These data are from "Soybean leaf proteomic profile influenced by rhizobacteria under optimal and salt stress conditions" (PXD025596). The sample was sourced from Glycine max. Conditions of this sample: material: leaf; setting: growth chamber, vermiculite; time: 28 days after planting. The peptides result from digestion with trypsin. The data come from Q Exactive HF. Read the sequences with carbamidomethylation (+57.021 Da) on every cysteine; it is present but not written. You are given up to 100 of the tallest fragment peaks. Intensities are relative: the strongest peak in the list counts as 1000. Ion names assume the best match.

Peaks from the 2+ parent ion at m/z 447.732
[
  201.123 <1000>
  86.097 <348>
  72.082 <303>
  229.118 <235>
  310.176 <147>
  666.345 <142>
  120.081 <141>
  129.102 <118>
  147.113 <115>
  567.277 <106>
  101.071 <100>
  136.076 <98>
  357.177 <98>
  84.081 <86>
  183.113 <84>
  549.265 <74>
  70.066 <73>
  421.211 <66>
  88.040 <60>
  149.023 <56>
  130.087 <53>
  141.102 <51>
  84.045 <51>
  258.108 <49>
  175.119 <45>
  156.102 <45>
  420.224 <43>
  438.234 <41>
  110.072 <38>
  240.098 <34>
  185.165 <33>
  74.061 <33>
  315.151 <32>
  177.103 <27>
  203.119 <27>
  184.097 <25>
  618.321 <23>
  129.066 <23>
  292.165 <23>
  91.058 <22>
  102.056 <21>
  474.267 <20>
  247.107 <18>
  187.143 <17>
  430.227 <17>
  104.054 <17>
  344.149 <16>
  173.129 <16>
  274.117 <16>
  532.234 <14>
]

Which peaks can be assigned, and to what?
147.113 (y1), 310.176 (y2), 438.234 (y3), 567.277 (y4), 666.345 (y5), 229.118 (b2), 129.102 (y1-H2O), 130.087 (y1-NH3), 292.165 (y2-H2O), 420.224 (y3-H2O), 421.211 (y3-NH3), 549.265 (y4-H2O), 88.040 (a1), 201.123 (a2), 240.098 (int. EQ-H2O), 258.108 (int. EQ), 357.177 (int. VEQ), 72.082 (Imm-V), 84.045 (Imm-E-H2O), 84.081 (Imm-K-NH3), 86.097 (Imm-L/I), 101.071 (Imm-Q), 102.056 (Imm-E), 136.076 (Imm-Y)

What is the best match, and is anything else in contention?
DLVEQYK
Probability: 0.99